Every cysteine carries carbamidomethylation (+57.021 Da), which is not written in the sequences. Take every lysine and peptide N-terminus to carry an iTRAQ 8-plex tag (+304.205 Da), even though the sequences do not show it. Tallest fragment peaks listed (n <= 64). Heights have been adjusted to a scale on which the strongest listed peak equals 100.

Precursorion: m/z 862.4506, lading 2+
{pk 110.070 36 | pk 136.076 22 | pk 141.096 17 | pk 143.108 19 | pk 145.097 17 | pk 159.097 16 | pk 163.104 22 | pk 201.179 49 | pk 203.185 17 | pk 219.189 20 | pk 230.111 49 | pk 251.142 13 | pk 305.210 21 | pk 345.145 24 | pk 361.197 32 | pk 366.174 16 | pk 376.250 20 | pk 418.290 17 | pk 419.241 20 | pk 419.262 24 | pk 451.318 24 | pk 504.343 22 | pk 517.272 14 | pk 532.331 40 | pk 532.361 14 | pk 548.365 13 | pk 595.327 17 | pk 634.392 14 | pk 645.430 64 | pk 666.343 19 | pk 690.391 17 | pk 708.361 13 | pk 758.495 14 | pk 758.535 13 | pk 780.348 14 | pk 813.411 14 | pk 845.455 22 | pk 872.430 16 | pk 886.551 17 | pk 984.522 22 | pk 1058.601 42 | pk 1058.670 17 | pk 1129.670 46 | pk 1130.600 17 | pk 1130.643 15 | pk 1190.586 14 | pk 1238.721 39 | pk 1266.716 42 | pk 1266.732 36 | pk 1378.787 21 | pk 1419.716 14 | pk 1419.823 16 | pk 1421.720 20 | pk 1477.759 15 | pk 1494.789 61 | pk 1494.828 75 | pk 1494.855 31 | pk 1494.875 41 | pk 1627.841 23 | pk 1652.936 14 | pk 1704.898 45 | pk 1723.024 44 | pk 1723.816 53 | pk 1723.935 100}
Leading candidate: NLILQGDAHIDPN
Probability correct: 99%
Could also be: -
Modifications: only the fixed ones
Elemental formula: C68[13C]7H122N21[15N]O24
Calculated monoisotopic mass: 1722.9208 Da
Bonds covered: 10 of 12
Observed mass: 1722.887 Da
Termini: one end was not made by the enzyme
Annotated peaks:
mz,ion
110.070,imm H
230.111,y2
305.210,tag ion
345.145,y3
366.174,int. HID
419.262,b1
504.343,a2
532.331,b2
645.430,b3
690.391,b10 2+
758.495,b4
886.551,b5
1058.601,b7
1129.670,b8
1266.716,b9
1494.828,b11

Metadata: Sampled organism(s): Arachis hypogaea. The protease here was trypsin. Instrument: TripleTOF 5600.